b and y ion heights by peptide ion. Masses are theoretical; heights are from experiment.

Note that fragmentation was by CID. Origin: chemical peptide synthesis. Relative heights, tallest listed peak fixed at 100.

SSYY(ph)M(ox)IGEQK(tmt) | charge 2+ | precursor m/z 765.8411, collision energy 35
{338.135, 2%} "b3" | {376.276, 43%} "y1" | {402.245, 2%} "y5^2" | {475.763, 4%} "y6^2" | {504.334, 47%} "y2" | {581.164, 13%} "b4"
{597.277, 11%} "y7^2" | {633.377, 20%} "y3" | {678.809, 40%} "y8^2" | {690.398, 100%} "y4" | {722.325, 23%} "y9^2" | {728.200, 31%} "b5"
{803.482, 42%} "y5" | {841.284, 32%} "b6" | {898.305, 8%} "b7" | {950.518, 21%} "y6" | {1027.348, 19%} "b8" | {1155.406, 17%} "b9"
{1193.547, 5%} "y7" | {1356.611, 2%} "y8"

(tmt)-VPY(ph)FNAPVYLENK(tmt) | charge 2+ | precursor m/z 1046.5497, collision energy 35
{329.239, 24%} "b1" | {376.276, 2%} "y1" | {490.319, 6%} "y2" | {619.361, 5%} "y3" | {669.321, 1%} "b3" | {732.445, 7%} "y4"
{816.389, 2%} "b4" | {833.908, 1%} "y11^2" | {882.434, 24%} "y12^2" | {895.509, 13%} "y5" | {930.432, 6%} "b5" | {994.577, 2%} "y6"
{1001.469, 16%} "b6" | {1091.630, 35%} "y7" | {1162.667, 12%} "y8" | {1197.591, 6%} "b8" | {1276.710, 6%} "y9" | {1360.654, 4%} "b9"
{1423.778, 4%} "y10" | {1473.738, 6%} "b10" | {1602.781, 6%} "b11" | {1666.808, 3%} "y11" | {1716.824, 2%} "b12" | {1763.861, 100%} "y12"

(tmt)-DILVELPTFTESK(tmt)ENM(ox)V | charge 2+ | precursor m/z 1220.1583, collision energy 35
{345.197, 7%} "b1" | {458.281, 18%} "b2" | {571.365, 40%} "b3" | {670.434, 36%} "b4" | {764.382, 1%} "y11^2" | {799.476, 100%} "b5"
{865.465, 2%} "y5" | {885.445, 12%} "y13^2" | {912.560, 86%} "b6" | {952.497, 9%} "y6" | {966.558, 8%} "b13^2" | {1009.613, 2%} "b7"
{1031.080, 19%} "b14^2" | {1081.540, 4%} "y7" | {1088.101, 16%} "b15^2" | {1110.661, 4%} "b8" | {1161.619, 9%} "b16^2" | {1182.587, 7%} "y8"
{1257.729, 2%} "b9" | {1329.656, 3%} "y9" | {1358.777, 2%} "b10" | {1430.703, 3%} "y10" | {1487.819, 5%} "b11" | {1527.756, 72%} "y11"
{1574.852, 2%} "b12" | {1640.840, 18%} "y12" | {1769.883, 13%} "y13" | {1868.951, 6%} "y14" | {1982.035, 4%} "y15"

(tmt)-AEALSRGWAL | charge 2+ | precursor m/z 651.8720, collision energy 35
{203.139, 4%} "y2" | {301.207, 21%} "b1" | {345.190, 5%} "y6^2" | {401.732, 2%} "y7^2" | {429.256, 41%} "b6^2" | {430.250, 66%} "b2"
{437.251, 2%} "y8^2" | {446.240, 2%} "y4" | {457.766, 18%} "b7^2" | {501.287, 29%} "b3" | {550.806, 32%} "b8^2" | {586.325, 100%} "b9^2"
{602.341, 9%} "y5" | {614.371, 39%} "b4" | {689.373, 14%} "y6" | {701.403, 20%} "b5" | {802.457, 16%} "y7" | {857.504, 4%} "b6"
{873.494, 48%} "y8" | {914.526, 2%} "b7" | {1002.537, 30%} "y9" | {1100.605, 5%} "b8"

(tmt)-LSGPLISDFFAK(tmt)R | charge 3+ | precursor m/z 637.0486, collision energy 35
{266.692, 9%} "y2^2" | {302.211, 6%} "y3^2" | {343.254, 22%} "b1" | {375.745, 44%} "y4^2" | {430.286, 6%} "b2" | {487.308, 25%} "b3"
{550.309, 12%} "y7^2" | {603.414, 3%} "y3" | {606.851, 3%} "y8^2" | {697.445, 37%} "b5" | {711.919, 22%} "y10^2" | {740.430, 28%} "y11^2"
{750.482, 3%} "y4" | {783.946, 66%} "y12^2" | {810.529, 22%} "b6" | {868.013, 53%} "b12^2" | {897.551, 12%} "y5" | {1012.578, 100%} "y6"
{1099.610, 12%} "y7" | {1159.656, 6%} "b9" | {1212.694, 3%} "y8"